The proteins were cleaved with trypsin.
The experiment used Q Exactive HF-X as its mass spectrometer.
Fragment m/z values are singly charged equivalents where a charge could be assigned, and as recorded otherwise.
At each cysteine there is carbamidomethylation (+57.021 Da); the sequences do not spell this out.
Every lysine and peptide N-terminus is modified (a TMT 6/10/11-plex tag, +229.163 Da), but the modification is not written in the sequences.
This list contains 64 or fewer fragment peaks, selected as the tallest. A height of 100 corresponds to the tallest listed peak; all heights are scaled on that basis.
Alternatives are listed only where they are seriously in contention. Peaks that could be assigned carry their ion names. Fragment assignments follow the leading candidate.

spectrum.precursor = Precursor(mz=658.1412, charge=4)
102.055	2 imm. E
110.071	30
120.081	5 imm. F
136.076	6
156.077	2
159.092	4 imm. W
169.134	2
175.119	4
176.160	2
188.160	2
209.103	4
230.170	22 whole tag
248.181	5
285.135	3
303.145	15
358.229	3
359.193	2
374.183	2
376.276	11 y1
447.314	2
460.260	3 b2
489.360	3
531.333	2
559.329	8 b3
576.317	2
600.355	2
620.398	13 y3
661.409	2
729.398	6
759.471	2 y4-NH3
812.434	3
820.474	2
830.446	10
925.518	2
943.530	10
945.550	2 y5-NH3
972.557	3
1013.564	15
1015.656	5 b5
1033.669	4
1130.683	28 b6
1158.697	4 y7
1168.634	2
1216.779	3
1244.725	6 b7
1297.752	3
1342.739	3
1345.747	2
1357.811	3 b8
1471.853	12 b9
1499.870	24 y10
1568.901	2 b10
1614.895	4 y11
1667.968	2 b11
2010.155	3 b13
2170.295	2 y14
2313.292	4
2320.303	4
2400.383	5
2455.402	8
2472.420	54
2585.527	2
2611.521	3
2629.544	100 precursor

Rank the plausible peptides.
TEVVKN[Deamidated]NLNPVWRPFK 0.95